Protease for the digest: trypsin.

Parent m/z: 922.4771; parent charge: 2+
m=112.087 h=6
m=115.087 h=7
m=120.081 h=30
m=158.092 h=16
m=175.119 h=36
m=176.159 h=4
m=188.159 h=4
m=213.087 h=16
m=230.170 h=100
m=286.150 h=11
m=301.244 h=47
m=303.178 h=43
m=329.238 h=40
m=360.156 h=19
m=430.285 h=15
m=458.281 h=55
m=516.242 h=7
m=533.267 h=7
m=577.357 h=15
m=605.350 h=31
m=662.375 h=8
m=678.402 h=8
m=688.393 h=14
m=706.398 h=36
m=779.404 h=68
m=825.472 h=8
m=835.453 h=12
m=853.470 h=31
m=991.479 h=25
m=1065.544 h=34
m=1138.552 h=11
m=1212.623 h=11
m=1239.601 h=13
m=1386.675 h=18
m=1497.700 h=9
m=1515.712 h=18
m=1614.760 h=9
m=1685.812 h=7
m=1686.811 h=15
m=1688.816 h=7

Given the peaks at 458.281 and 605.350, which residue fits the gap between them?
The spacing of 147.069 matches phenylalanine (F), whose residue mass is 147.068.

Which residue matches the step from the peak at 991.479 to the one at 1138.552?
Here the gap is 147.073, a match for phenylalanine (F) with its residue mass of 147.068.

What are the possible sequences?
1) (tmt)-VEFTFPDFVTEGAR (high)

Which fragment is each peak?
imm(R-17) 112.09, imm(F) 120.08, y1-17 158.09, y1 175.12, PD internal 213.09, intact tag 230.17, y3-17 286.15, a1 301.24, y3 303.18, b1 329.24, FPD internal 360.16, a2 430.29, b2 458.28, y5-17 516.24, y5 533.27, a3 577.36, b3 605.35, a4 678.40, b4-18 688.39, b4 706.40, y7 779.40, a5 825.47, b5-18 835.45, b5 853.47, y9 991.48, b7 1065.54, y10 1138.55, b8 1212.62, y11 1239.60, y12 1386.68, y13-18 1497.70, y13 1515.71